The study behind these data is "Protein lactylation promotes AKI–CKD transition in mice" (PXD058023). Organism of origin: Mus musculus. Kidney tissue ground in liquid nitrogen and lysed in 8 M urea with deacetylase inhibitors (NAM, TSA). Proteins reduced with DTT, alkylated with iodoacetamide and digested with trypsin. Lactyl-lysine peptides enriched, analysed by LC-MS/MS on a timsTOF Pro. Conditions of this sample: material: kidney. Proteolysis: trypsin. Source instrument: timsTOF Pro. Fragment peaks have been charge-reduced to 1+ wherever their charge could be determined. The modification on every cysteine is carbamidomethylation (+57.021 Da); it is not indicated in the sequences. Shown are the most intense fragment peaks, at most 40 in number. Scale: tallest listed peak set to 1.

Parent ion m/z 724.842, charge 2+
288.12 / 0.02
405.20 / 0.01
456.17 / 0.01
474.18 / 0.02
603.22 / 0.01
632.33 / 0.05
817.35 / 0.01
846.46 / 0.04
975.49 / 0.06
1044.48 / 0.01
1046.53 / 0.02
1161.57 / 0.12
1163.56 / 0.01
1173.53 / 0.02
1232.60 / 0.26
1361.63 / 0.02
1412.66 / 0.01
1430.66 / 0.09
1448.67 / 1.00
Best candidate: SEADAEK(+86.04)NLEEK
Certainty: 90%
Other possibilities: nothing close
Mods: hydroxyisobutyrylation on K7
Monoisotopic mass: 1447.6678 Da
Backbone bonds with an ion: 9 of 11
Residues whose order the peaks leave open: N8-L9, E11-K12
Assigned peaks: 1448.67: parent, 1232.60: y10, 1161.57: y9, 975.49: y7, 632.33: y5, 846.46: y6, 474.18: b5, 1046.53: y8, 288.12: b3, 1361.63: y11, 1173.53: b10, 1044.48: b9, 817.35: b7, 456.17: b5-18, 603.22: b6, 405.20: y3